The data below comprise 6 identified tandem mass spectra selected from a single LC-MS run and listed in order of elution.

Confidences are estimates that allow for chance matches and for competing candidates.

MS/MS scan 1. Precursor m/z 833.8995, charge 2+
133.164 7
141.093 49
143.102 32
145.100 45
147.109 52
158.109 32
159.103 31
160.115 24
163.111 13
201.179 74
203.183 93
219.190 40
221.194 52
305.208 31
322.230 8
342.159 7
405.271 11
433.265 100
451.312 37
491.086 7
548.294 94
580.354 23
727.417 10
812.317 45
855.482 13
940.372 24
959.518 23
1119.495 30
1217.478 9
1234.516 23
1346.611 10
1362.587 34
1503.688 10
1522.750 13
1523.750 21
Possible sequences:
#1 (itraq8)-QN(deam)C(mmts)DQFEK(itraq8) (firm)
Calculated monoisotopic mass: 1665.7952 Da
Source protein: Albumin (ALB, P02769)
Protein positions: 413-420
Protein's organism: Bos taurus
Observed mass: 1665.784 Da
Assignments: 451.31 y1, 580.35 y2, 727.42 y3, 855.48 y4, 1119.50 y6, 1234.52 y7, 433.27 b1, 548.29 b2, 812.32 b4, 940.37 b5, 1217.48 y7-17, 405.27 a1, 305.21 intact tag

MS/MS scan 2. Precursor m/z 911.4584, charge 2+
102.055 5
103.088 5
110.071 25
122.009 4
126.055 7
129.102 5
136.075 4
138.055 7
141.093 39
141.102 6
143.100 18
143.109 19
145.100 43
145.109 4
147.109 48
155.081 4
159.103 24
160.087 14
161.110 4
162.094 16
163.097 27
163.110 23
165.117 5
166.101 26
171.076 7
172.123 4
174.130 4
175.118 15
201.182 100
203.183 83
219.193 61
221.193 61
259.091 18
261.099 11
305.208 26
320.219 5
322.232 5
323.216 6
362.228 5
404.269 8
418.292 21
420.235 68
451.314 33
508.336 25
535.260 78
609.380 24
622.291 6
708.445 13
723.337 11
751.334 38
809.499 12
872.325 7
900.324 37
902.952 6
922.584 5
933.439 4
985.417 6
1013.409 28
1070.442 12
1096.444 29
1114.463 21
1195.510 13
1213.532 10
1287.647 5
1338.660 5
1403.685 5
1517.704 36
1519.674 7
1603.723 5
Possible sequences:
#1 (itraq8)-DDSEC(mmts)LTVTGK(itraq8) (firm)
Calculated monoisotopic mass: 1820.9110 Da
Observed mass: 1820.902 Da
Assignments: 451.31 y1, 508.34 y2, 609.38 y3, 708.45 y4, 809.50 y5, 922.58 y6, 1287.65 y9, 420.24 b1, 535.26 b2, 622.29 b3, 751.33 b4, 900.32 b5, 1013.41 b6, 1114.46 b7, 1213.53 b8, 1096.44 b7-18, 1195.51 b8-18, 723.34 a4, 985.42 a6, 902.95 p-17^2+, 102.06 immonium E, 305.21 intact tag

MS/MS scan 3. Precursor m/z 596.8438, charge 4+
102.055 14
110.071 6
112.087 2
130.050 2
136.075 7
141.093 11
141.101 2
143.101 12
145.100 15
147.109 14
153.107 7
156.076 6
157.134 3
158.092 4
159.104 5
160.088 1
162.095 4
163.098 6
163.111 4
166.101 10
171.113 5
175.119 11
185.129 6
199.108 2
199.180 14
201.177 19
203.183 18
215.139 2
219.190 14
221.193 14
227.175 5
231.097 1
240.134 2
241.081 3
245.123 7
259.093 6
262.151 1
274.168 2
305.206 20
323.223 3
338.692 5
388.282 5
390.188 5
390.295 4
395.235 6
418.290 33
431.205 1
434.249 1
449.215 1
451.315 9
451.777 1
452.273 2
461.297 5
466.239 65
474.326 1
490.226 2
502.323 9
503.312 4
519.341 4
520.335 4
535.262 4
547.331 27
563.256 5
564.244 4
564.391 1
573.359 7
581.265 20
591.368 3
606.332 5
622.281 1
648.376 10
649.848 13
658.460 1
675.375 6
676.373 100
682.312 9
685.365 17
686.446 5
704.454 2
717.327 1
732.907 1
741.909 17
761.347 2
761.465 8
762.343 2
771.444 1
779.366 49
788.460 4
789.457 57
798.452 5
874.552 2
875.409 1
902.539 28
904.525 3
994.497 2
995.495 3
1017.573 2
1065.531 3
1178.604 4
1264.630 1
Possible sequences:
#1 (itraq8)-LEEIIIASK(itraq8)PTN(deam)GFSR (firm)
Calculated monoisotopic mass: 2383.3572 Da
Observed mass: 2383.346 Da
Assignments: 175.12 y1, 262.15 y2, 466.24 y4, 581.27 y5, 682.31 y6, 779.37 y7, 390.19 y7^2+, 606.33 y8^2+, 649.85 y9^2+, 685.37 y10^2+, 741.91 y11^2+, 798.45 y12^2+, 418.29 b1, 547.33 b2, 676.37 b3, 789.46 b4, 902.54 b5, 158.09 y1-17, 245.12 y2-17, 449.22 y4-17, 563.26 y5-18, 564.24 y5-17, 761.35 y7-18, 762.34 y7-17, 732.91 y11-18^2+, 771.44 b4-18, 390.30 a1, 519.34 a2, 648.38 a3, 761.47 a4, 874.55 a5, 157.13 int(IA-28), 171.11 int(PT-28), 185.13 int(IA), 199.11 int(PT), 199.18 int(II-28), 227.18 int(II), 231.10 int(EE-28), 241.08 int(EE-18), 259.09 int(EE), 502.32 int(SK(itraq8)-18), 520.34 int(SK(itraq8)), 573.36 int(ASK(itraq8)-18), 591.37 int(ASK(itraq8)), 704.45 int(IASK(itraq8)), 102.06 immonium E, 112.09 immonium R-17

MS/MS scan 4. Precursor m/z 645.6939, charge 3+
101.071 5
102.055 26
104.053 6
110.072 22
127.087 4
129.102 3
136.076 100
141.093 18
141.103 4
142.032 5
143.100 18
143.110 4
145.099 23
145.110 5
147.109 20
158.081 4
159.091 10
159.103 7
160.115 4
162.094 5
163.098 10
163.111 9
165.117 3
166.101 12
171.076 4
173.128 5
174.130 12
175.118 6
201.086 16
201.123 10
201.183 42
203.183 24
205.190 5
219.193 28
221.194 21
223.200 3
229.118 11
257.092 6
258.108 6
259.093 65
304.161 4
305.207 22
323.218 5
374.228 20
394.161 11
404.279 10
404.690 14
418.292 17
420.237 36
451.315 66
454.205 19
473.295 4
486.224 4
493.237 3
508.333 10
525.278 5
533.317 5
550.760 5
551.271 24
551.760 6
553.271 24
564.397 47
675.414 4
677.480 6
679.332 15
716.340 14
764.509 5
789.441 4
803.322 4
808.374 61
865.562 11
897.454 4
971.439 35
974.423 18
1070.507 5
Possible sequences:
#1 (itraq8)-N(deam)MQEYVTSLLK(itraq8) (firm)
Calculated monoisotopic mass: 1934.0644 Da
Observed mass: 1934.060 Da
Assignments: 451.32 y1, 564.40 y2, 677.48 y3, 764.51 y4, 865.56 y5, 420.24 b1, 551.27 b2, 679.33 b3, 808.37 b4, 971.44 b5, 1070.51 b6, 101.07 immonium Q, 102.06 immonium E, 104.05 immonium M, 136.08 immonium Y

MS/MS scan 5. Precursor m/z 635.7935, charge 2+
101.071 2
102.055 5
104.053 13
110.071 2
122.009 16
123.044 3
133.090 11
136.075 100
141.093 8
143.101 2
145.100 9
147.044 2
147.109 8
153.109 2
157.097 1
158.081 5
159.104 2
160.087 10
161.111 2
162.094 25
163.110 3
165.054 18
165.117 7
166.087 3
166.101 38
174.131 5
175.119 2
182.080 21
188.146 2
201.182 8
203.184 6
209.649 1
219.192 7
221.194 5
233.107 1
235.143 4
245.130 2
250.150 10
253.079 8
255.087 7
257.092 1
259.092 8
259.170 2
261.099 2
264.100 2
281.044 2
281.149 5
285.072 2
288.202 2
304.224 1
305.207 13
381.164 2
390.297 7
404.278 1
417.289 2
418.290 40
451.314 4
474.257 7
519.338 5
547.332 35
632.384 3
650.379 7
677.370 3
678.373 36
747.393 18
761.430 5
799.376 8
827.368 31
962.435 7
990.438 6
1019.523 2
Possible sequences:
#1 (itraq8)-IEMC(mmts)YVY (good)
Calculated monoisotopic mass: 1269.5750 Da
Observed mass: 1269.572 Da
Assignments: 182.08 y1, 281.15 y2, 418.29 b1, 547.33 b2, 678.37 b3, 827.37 b4, 990.44 b5, 390.30 a1, 519.34 a2, 650.38 a3, 799.38 a4, 962.44 a5, 281.04 int(MC(mmts)), 102.06 immonium E, 104.05 immonium M, 136.08 immonium Y, 305.21 intact tag

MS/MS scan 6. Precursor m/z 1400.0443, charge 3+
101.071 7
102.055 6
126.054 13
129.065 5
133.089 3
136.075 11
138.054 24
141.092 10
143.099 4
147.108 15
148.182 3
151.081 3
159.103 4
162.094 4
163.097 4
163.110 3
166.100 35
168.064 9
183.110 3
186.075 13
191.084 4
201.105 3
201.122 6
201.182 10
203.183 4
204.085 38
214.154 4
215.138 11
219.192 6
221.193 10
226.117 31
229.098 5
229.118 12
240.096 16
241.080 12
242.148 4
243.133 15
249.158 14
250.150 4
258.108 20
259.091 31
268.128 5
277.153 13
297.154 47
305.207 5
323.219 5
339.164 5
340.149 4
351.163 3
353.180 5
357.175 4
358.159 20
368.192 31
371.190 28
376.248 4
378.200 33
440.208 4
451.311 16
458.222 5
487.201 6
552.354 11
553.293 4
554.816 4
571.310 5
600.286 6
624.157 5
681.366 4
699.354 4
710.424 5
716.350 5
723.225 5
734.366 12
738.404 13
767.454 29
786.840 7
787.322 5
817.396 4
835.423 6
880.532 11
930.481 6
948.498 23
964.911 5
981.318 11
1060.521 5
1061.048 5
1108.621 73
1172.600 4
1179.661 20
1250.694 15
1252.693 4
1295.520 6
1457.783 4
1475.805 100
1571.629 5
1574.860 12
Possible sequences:
#1 YLTPSTATLSC(mmts)EEEVEEVIEQIIVPQAAPMLGGTTK(itraq8) (good)
Calculated monoisotopic mass: 4197.1090 Da
Observed mass: 4197.111 Da
Assignments: 451.31 y1, 552.35 y2, 710.42 y4, 767.45 y5, 880.53 y6, 1108.62 y8, 554.82 y8^2+, 1179.66 y9, 1250.69 y10, 1475.81 y12, 738.40 y12^2+, 1574.86 y13, 277.15 b2, 378.20 b3, 734.37 b7, 835.42 b8, 948.50 b9, 1571.63 b14, 681.37 y11-17^2+, 1457.78 y12-18, 716.35 b7-18, 817.40 b8-18, 930.48 b9-18, 249.16 a2, 297.15 int(PQA), 340.15 int(EEV-18), 353.18 int(IEQ-18), 357.18 int(PSTA), 358.16 int(EEV), 368.19 int(PQAA), 371.19 int(IEQ), 458.22 int(PSTAT), 487.20 int(EEEV), 101.07 immonium Q, 102.06 immonium E, 136.08 immonium Y

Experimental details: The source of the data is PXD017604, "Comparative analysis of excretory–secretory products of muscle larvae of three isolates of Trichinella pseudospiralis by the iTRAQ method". Biological source: Trichinella pseudospiralis. ES proteins digested enzymatically, labelled with iTRAQ (113/117 USA, 114/118 AUS, 115/119 RUS), pooled and fractionated; LC-MS/MS on Q Exactive. Experimental condition: material: excretory-secretory products of muscle larvae; time: muscle larva stage; isolates mixed: USA, Australia, Russia (2 channels each). Protein cleavage by trypsin. What were the spectra measured on? Q Exactive.